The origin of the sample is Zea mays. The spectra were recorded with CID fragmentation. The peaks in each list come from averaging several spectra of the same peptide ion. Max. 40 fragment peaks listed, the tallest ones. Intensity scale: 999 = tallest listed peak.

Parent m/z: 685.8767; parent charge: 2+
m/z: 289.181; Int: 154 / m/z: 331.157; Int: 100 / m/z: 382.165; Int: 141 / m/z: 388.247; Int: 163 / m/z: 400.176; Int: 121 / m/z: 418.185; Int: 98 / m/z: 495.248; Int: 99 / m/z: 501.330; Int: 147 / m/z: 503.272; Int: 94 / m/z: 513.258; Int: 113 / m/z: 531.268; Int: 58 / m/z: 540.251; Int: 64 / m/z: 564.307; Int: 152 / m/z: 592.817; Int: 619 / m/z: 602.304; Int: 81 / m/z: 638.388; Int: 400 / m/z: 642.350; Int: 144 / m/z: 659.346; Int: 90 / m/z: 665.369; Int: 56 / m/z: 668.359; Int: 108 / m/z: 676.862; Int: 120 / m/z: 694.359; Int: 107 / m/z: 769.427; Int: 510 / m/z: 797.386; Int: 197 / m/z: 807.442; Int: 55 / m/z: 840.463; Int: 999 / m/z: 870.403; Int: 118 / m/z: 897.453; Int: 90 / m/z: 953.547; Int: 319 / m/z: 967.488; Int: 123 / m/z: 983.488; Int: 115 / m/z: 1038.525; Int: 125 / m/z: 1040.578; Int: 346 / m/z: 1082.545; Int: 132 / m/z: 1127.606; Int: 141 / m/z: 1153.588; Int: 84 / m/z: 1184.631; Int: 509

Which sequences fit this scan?
SVGSSIAMHIVAAK - firm, 99%

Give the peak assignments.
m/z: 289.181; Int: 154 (y3) / m/z: 331.157; Int: 100 (b4) / m/z: 382.165; Int: 141 (?) / m/z: 388.247; Int: 163 (y4) / m/z: 400.176; Int: 121 (b5-18) / m/z: 418.185; Int: 98 (b5) / m/z: 495.248; Int: 99 (?) / m/z: 501.330; Int: 147 (y5) / m/z: 503.272; Int: 94 (a6) / m/z: 513.258; Int: 113 (b6-18) / m/z: 531.268; Int: 58 (b6) / m/z: 540.251; Int: 64 (?) / m/z: 564.307; Int: 152 (y11^2) / m/z: 592.817; Int: 619 (y12^2) / m/z: 602.304; Int: 81 (b7) / m/z: 638.388; Int: 400 (y6) / m/z: 642.350; Int: 144 (y13^2) / m/z: 659.346; Int: 90 (?) / m/z: 665.369; Int: 56 (?) / m/z: 668.359; Int: 108 (?) / m/z: 676.862; Int: 120 (parent-18^2) / m/z: 694.359; Int: 107 (?) / m/z: 769.427; Int: 510 (y7) / m/z: 797.386; Int: 197 (?) / m/z: 807.442; Int: 55 (?) / m/z: 840.463; Int: 999 (y8) / m/z: 870.403; Int: 118 (b9) / m/z: 897.453; Int: 90 (?) / m/z: 953.547; Int: 319 (y9) / m/z: 967.488; Int: 123 (?) / m/z: 983.488; Int: 115 (b10) / m/z: 1038.525; Int: 125 (?) / m/z: 1040.578; Int: 346 (y10) / m/z: 1082.545; Int: 132 (b11) / m/z: 1127.606; Int: 141 (y11) / m/z: 1153.588; Int: 84 (b12) / m/z: 1184.631; Int: 509 (y12)

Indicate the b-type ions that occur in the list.
b4, b5, b6, b7, b9, b10, b11 and b12.

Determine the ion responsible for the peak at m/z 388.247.
That's y4 at m/z 388.247, in other words the last 4 residues (VAAK), charge 1+.

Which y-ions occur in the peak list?
y3, y4, y5, y6, y7, y8, y9, y10, y11, y12 and y13.

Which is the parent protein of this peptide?
Elongation factor Ts, mitochondrial (EFTS, B4FHF0), residues 256 to 269.